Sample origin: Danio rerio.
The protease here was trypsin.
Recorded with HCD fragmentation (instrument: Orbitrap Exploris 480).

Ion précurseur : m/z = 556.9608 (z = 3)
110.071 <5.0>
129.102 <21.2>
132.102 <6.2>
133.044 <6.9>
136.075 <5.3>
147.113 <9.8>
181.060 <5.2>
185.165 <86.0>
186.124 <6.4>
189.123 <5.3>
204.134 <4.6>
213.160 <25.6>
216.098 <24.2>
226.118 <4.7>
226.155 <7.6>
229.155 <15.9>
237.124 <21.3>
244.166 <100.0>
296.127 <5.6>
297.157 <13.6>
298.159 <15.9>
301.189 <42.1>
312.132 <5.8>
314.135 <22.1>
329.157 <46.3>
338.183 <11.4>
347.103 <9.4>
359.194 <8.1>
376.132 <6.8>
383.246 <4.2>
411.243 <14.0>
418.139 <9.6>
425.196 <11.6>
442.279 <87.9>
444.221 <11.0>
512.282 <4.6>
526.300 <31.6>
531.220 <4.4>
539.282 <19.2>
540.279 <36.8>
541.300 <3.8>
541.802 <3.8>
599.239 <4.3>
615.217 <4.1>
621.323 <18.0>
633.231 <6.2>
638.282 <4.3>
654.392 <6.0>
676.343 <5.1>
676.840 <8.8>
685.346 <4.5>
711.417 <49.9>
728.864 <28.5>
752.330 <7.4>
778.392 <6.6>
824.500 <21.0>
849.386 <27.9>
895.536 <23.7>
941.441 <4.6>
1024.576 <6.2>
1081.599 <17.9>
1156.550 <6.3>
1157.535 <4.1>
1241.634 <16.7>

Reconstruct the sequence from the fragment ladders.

Since the precursor at m/z 556.9608 has charge 3+, its neutral mass is 1667.861 Da.

y series, C-terminal end first, starting from the mass of water plus a proton (19.018):
y1 147.113: +128.095 = K
y2 204.134: +57.021 = G
y3 301.189: +97.055 = P
y5 526.300: +225.111 = perhaps P + Q (order unknown)
y6 654.392: +128.092 = K
y7 711.417: +57.025 = G
y8 824.500: +113.083 = L/I
y9 895.536: +71.036 = A
y10 1024.576: +129.040 = E
y11 1081.599: +57.023 = G
y12 1241.634: +160.035 = C(+57.02)
End of the y ladder to MH+: 427.23 = a gap (residues unknown)

Putting the steps together: [427.23 Da]C[Carbamidomethyl]GEALGK[225.111 Da]PGK. This is not a full sequence. Leu and Ile weigh the same, so both are written L.

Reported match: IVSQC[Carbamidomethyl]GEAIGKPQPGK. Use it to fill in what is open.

Gap 427.23 -> IVSQ (427.243)
Gap 225.111 -> PQ (225.111)
Whole peptide: calculated 1667.866 Da, measured 1667.861.

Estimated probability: 90%
Assignments: 129.10 -> y_1-H2O+, 133.04 -> immonium C(cam), 147.11 -> y_1+, 185.17 -> a_2+, 186.12 -> y_2-H2O+, 204.13 -> y_2+, 213.16 -> b_2+, 301.19 -> y_3+, 347.10 -> internal-C[Carbamidomethyl]GE, 376.13 -> internal-SQC[Carbamidomethyl], 418.14 -> internal-C[Carbamidomethyl]GEA, 526.30 -> y_5+, 541.30 -> y_11++, 541.80 -> y_11++ 13C, 621.32 -> y_12++, 654.39 -> y_6+, 676.34 -> b_13-NH3++, 676.84 -> y_13-NH3++, 685.35 -> y_13++, 711.42 -> y_7+, 728.86 -> y_14++, 778.39 -> y_15++, 824.50 -> y_8+, 895.54 -> y_9+, 941.44 -> b_9-NH3+, 1024.58 -> y_10+, 1081.60 -> y_11+, 1241.63 -> y_12+